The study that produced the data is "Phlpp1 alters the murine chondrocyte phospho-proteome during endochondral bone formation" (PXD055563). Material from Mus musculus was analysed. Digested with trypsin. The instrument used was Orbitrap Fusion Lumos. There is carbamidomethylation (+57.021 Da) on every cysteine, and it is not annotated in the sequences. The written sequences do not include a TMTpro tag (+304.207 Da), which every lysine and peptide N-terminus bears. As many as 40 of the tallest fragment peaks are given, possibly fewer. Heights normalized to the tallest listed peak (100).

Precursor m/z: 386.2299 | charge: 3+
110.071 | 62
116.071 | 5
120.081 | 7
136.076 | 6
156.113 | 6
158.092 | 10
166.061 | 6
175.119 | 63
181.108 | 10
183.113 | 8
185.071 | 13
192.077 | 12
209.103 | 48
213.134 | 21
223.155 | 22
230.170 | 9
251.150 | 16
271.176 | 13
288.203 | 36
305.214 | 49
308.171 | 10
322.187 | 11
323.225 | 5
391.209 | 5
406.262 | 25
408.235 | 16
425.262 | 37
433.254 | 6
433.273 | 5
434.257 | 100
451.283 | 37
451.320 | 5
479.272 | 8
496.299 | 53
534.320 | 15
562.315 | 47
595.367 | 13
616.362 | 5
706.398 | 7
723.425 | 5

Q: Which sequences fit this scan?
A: EQVAHIR
Confidence: 0.99
Runners-up: none

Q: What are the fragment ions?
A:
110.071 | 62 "Imm-H"
116.071 | 5 "?"
120.081 | 7 "?"
136.076 | 6 "?"
156.113 | 6 "?"
158.092 | 10 "y1-NH3"
166.061 | 6 "?"
175.119 | 63 "y1"
181.108 | 10 "AH-CO internal"
183.113 | 8 "?"
185.071 | 13 "?"
192.077 | 12 "?"
209.103 | 48 "AH internal"
213.134 | 21 "y3 2+"
223.155 | 22 "HI-CO internal"
230.170 | 9 "?"
251.150 | 16 "HI internal"
271.176 | 13 "y2-NH3"
288.203 | 36 "y2"
305.214 | 49 "whole tag"
308.171 | 10 "VAH internal"
322.187 | 11 "AHI internal"
323.225 | 5 "?"
391.209 | 5 "?"
406.262 | 25 "a1"
408.235 | 16 "y3-NH3"
425.262 | 37 "y3"
433.254 | 6 "?"
433.273 | 5 "?"
434.257 | 100 "b1"
451.283 | 37 "?"
451.320 | 5 "?"
479.272 | 8 "y4-NH3"
496.299 | 53 "y4"
534.320 | 15 "a2"
562.315 | 47 "b2"
595.367 | 13 "y5"
616.362 | 5 "?"
706.398 | 7 "y6-NH3"
723.425 | 5 "y6"

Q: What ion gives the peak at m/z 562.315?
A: The peak at m/z 562.315 belongs to b2, i.e. the first 2 residues (EQ), charge 1+.